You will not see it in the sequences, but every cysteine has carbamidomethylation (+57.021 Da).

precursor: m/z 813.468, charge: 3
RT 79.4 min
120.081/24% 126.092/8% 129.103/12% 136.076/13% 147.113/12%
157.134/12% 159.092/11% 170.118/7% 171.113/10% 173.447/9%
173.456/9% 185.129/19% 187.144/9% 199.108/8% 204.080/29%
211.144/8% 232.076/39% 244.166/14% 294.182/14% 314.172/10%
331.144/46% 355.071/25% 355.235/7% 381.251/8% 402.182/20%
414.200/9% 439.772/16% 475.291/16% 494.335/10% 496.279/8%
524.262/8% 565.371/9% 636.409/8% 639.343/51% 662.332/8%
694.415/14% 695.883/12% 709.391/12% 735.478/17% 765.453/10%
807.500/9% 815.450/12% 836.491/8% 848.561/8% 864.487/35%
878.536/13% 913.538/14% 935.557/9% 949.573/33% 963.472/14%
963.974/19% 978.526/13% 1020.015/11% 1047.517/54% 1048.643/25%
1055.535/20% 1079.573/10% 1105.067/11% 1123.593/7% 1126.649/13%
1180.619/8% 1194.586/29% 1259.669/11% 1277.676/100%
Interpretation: no peptide assigned
Observed mass: 2437.382 Da

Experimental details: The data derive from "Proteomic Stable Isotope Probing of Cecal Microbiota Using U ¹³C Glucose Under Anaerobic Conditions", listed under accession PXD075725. Sample conditions: organism: mouse cecal microbiota; treatment: 100% U-13C glucose labelling; medium: deoxygenated M9 medium with 0.3 g/L sodium thioglycolate; setting: anaerobic incubation. Proteins were proteolysed with trypsin. Instrument: Orbitrap Fusion Lumos; fragmentation: HCD.